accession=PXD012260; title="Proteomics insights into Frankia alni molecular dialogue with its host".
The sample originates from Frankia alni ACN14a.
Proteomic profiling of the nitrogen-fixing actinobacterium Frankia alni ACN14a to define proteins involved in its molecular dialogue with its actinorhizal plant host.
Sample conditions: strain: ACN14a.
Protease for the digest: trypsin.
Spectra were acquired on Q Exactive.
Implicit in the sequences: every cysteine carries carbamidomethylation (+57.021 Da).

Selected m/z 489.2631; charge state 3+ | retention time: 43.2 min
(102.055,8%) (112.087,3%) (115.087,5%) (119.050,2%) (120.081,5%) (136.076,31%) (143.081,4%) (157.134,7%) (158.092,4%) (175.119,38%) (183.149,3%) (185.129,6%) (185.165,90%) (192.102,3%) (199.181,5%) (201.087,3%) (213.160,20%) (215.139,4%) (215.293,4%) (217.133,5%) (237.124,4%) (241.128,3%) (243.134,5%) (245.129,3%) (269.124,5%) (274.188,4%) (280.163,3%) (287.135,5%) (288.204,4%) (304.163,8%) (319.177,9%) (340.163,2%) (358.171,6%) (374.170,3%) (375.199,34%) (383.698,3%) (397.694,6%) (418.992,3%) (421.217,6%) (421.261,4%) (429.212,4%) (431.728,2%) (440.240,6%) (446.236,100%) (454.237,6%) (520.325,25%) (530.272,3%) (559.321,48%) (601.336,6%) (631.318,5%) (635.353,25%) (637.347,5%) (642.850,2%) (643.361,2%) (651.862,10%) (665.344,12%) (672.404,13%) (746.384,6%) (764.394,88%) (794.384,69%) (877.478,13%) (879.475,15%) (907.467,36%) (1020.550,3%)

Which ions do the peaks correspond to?
446.236 = y(4); 794.384 = b(6); 559.321 = y(5); 175.119 = y(1); 907.467 = b(7); 375.199 = y(3); 136.076 = immonium Y; 879.475 = a(7); 672.404 = y(6); 665.344 = b(5); 651.862 = y(11)++; 304.163 = y(2); 102.055 = immonium E; 157.134 = int. LA-CO; 601.336 = y(10)++; 185.129 = int. LA; 397.694 = b(6)++; 358.171 = y(3)-NH3; 454.237 = b(7)++; 421.217 = b(3); 243.134 = int. EL; 217.133 = int. PF-CO; 637.347 = a(5); 287.135 = y(2)-NH3; 120.081 = immonium F; 115.087 = int. AA-CO; 158.092 = y(1)-NH3; 215.139 = int. EL-CO; 143.081 = int. AA; 429.212 = y(4)-NH3; 237.124 = a(2); 245.129 = int. PF; 112.087 = immonium R-NH3; 530.272 = int. RPFE; 280.163 = y(5)++; 1020.550 = b(8); 201.087 = int. AE; 374.170 = int. PFE; 642.850 = y(11)-H2O++

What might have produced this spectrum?
YTRPFELLAAER
P(correct): 0.99
Probable co-eluting peptide: VIEDVFVR/2 at m/z 488.78, with 213.160 = b(2); 274.188 = y(2); 520.325 = y(4); 635.353 = y(5); 764.394 = y(6); 877.478 = y(7)